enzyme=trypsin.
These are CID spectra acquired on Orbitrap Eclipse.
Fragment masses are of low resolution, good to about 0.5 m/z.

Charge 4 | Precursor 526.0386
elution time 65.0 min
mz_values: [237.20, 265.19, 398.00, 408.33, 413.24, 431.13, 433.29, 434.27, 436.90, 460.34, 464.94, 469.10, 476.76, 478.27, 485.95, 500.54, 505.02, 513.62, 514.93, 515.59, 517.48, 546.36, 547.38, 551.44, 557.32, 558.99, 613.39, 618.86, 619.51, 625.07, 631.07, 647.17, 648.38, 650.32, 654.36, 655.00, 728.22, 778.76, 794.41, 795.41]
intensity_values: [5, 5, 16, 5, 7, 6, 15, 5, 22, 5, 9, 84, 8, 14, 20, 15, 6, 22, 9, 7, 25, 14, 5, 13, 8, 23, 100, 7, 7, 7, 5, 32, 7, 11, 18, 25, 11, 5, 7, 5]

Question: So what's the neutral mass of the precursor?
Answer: 2100.125 Da, the result of (m/z minus 1.00728) times 4.

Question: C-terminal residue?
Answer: Arginine, i.e. R.

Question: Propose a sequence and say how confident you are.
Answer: NPHLNK(+304.21)DLAFTLEER - near certain

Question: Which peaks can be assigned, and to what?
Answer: 647.17: y5; 436.90: b9^3; 485.95: b10^3; 654.36: b9^2; 398.00: y6^2; 433.29: y3 or y7^2; 546.36: y4; 728.22: b10^2; 557.32: b12^3; 794.41: y6; 618.86: b8^2; 505.02: b6^2; 778.76: b11^2

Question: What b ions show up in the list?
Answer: b6, b8, b9, b10, b11 and b12.